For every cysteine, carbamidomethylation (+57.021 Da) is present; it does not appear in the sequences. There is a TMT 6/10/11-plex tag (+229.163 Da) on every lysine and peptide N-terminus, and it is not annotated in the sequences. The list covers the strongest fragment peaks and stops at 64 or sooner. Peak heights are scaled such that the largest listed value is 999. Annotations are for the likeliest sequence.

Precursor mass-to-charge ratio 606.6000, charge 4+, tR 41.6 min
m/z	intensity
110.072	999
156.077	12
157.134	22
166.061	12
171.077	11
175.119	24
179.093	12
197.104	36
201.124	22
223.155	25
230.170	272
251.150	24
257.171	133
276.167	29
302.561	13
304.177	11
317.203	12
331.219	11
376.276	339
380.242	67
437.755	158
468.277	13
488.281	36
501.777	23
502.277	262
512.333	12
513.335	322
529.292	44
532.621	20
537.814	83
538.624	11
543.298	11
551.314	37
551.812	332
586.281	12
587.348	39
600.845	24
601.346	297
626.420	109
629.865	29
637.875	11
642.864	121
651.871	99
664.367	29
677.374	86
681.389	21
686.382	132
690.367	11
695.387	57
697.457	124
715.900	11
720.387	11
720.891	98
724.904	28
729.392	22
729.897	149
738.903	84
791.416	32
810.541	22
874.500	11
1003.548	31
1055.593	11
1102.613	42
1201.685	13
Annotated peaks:
y1 +K: 376.276
y2 +H: 513.335
y2(2+): 257.171
y3 +I: 626.420
y4 +A: 697.457
y5 +L: 810.541
b3(2+) +KGD: 380.242
b4 +D: 874.500
b4(2+): 437.755
b5 +E: 1003.548
b5(2+): 502.277
b6 +V: 1102.613
b6(2+): 551.812
b7 +V: 1201.685
b7(2+): 601.346
b8(2+) +T: 651.871
b9(2+) +S: 695.387
b10(2+) +S: 738.903
b11(3+) +H: 538.624
b6-NH3(2+): 543.298
b8-H2O(2+): 642.864
b9-H2O(2+): 686.382
b10-H2O(2+): 729.897
int(VT): 201.124
int(HL-CO): 223.155
int(HL): 251.150
Imm-H: 110.072
tag ion: 230.170
Proposed peptide: KGDDEVVTSSHLAIHK (90%)
Monoisotopic mass: 2422.3789 Da | Precursor mass error: -3.3 ppm | Share of listed intensity explained: 82% | Cleavages seen: 13 of 15 | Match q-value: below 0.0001 | Organism: Mus musculus

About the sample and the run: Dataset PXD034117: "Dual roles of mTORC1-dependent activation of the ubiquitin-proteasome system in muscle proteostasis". Species: Mus musculus. Proteolytic enzyme: trypsin. The peptides were measured on Q Exactive HF.